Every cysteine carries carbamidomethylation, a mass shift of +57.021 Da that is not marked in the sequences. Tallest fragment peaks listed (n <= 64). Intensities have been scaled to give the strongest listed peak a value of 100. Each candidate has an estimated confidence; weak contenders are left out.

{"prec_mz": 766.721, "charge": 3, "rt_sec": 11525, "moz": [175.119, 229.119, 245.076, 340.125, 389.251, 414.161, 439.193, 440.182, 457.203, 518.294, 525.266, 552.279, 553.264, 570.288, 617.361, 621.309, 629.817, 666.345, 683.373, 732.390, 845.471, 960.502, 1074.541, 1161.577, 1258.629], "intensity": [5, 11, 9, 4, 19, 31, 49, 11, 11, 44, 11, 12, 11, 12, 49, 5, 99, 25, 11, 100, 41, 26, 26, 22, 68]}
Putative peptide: EGGNVLLLDEPSNDLDVETLR (secure, 99%)
Theoretical neutral mass: 2297.1387 Da
From protein: Energy-dependent translational throttle protein EttA (ettA, Q88Q24)
Protein positions: 461-481
Species: Pseudomonas putida
Order not fixed by the main ion series: E1-V5, L8-E10, T19-L20
Assignments:
y1	175.119
int LD	229.119
int DE	245.076
b4-H2O	340.125
y3	389.251
int PSND	414.161
b5-H2O	439.193
b5-NH3	440.182
b5	457.203
y4	518.294
b6-H2O	552.279
b6-NH3	553.264
b6	570.288
y5	617.361
y11-NH3++	621.309
y11++	629.817
b7-NH3	666.345
b7	683.373
y6	732.390
y7	845.471
y8	960.502
y9	1074.541
y10	1161.577
y11	1258.629

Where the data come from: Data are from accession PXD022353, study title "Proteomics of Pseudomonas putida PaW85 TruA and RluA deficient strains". Sample origin: Pseudomonas putida KT2440. The proteins were cleaved with trypsin. The peptides were measured on LTQ Orbitrap XL.